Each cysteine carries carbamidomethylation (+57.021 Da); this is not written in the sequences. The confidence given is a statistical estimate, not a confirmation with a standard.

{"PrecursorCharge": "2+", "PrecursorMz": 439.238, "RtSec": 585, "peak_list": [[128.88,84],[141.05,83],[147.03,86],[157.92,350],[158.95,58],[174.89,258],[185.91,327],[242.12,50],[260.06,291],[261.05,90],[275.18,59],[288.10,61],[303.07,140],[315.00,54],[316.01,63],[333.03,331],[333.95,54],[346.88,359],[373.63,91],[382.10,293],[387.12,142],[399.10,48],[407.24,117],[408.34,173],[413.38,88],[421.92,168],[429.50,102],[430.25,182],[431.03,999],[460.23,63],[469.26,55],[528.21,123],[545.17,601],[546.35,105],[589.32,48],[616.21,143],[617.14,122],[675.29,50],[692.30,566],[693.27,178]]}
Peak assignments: 157.92 a2, 174.89 y1, 185.91 b2, 303.07 y2, 315.00 b3-18, 316.01 b3-17, 333.03 b3, 346.88 y5(2+), 382.10 y6(2+), 430.25 precursor-18(2+), 431.03 y3, 528.21 y4-17, 545.17 y4, 546.35 y4 isotope, 692.30 y5, 693.27 y5 isotope
Peptide matches:
* NAFNQKR, 99%
Source protein: 1,4-dihydroxy-2-naphthoyl-CoA synthase (menB, P0ABU0); Residues: 268-274; Order taken from the database: none

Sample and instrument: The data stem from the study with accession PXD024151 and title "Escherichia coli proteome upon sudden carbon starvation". The sample derives from Escherichia coli. Experimental condition: material: cells. The protein sample was treated with trypsin for digestion. The spectra come from LTQ Orbitrap Elite, and fragmentation was by CID. MS2 resolution: low (0.5 m/z tolerance).